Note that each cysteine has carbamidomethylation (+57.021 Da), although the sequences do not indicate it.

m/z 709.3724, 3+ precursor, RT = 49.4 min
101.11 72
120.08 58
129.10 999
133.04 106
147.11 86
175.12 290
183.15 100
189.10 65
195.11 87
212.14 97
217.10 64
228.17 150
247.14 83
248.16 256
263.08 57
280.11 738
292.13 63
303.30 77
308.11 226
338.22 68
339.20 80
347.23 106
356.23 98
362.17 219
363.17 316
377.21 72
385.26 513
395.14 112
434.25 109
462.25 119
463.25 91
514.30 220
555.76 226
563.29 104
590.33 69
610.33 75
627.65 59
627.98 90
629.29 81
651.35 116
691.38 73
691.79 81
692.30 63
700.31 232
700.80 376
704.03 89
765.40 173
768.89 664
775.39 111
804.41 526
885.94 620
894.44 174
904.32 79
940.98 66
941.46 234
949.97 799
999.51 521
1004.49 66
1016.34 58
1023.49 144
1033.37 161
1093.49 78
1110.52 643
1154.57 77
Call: KVQYAPERPGPQPTAETTR
Confidence: near certain, 99%
Close rivals: -
Modified residues: none | Calculated mass: 2125.0916 Da | Bonds covered: 9 of 18 | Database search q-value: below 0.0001 | Precursor neutral mass: 2125.095 Da | Order taken from the database: P6-R8, P9-Q12, P13-E16
Labelled peaks:
101.11 72 a1
120.08 58 ?
129.10 999 ?
133.04 106 ?
147.11 86 ?
175.12 290 y1
183.15 100 ?
189.10 65 ?
195.11 87 ?
212.14 97 ?
217.10 64 ?
228.17 150 b2
247.14 83 ?
248.16 256 ?
263.08 57 ?
280.11 738 ?
292.13 63 ?
303.30 77 ?
308.11 226 ?
338.22 68 b3-H2O
339.20 80 b3-NH3
347.23 106 ?
356.23 98 b3
362.17 219 ?
363.17 316 ?
377.21 72 y3
385.26 513 ?
395.14 112 ?
434.25 109 ?
462.25 119 ?
463.25 91 ?
514.30 220 ?
555.76 226 ?
563.29 104 ?
590.33 69 b5
610.33 75 ?
627.65 59 ?
627.98 90 ?
629.29 81 ?
651.35 116 ?
691.38 73 ?
691.79 81 ?
692.30 63 ?
700.31 232 ?
700.80 376 ?
704.03 89 ?
765.40 173 ?
768.89 664 y14^2
775.39 111 y7
804.41 526 y15^2
885.94 620 y16^2
894.44 174 ?
904.32 79 ?
940.98 66 ?
941.46 234 y17-NH3^2
949.97 799 y17^2
999.51 521 y18^2
1004.49 66 ?
1016.34 58 ?
1023.49 144 ?
1033.37 161 ?
1093.49 78 ?
1110.52 643 ?
1154.57 77 y11
Likely co-fragmented peptide: CFSEENHEPLR [z=2] - b2 at 308.11, y3 at 385.26, b3 at 395.14, y4 at 514.30, y5 at 651.35, y6 at 765.40, y7 at 894.44, y8 at 1023.49, b8 at 1033.37, y9 at 1110.52

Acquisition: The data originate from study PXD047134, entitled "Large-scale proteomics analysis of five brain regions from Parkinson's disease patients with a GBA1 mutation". Sample from Homo sapiens. The sample: material: brain tissue; clinical group: idiopathic Parkinson's disease. The sample was digested using trypsin. The instrument was Q Exactive HF, and the fragmentation method was HCD.